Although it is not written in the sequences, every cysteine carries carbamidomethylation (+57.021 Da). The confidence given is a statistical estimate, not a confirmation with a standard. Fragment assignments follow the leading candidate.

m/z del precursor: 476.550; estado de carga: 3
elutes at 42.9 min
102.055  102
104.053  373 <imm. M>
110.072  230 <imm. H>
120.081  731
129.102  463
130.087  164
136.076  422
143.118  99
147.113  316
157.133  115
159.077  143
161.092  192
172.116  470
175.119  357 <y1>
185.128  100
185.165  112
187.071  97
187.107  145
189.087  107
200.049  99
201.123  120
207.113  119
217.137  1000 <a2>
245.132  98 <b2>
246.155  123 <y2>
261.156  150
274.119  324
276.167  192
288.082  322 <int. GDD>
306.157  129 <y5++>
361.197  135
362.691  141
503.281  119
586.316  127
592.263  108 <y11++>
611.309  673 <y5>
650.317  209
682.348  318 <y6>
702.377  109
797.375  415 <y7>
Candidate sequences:
#1 MIGDDVDAPHMAR 99%
PTMs: none
Monoisotopic mass: 1426.6333 Da
Share of listed intensity explained: 42%
Bond coverage: 6 of 12
From protein: Squalene--hopene cyclase (shc, A0ABX6EI68)
Protein positions: 109-121

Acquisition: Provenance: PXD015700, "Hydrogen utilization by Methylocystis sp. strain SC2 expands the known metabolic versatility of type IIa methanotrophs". The sample analysed here came from Methylocystis hydrogenophila. Conditions of this sample: strain: SC2; material: cells. Protein digestion was performed with trypsin. Instrument = Q Exactive.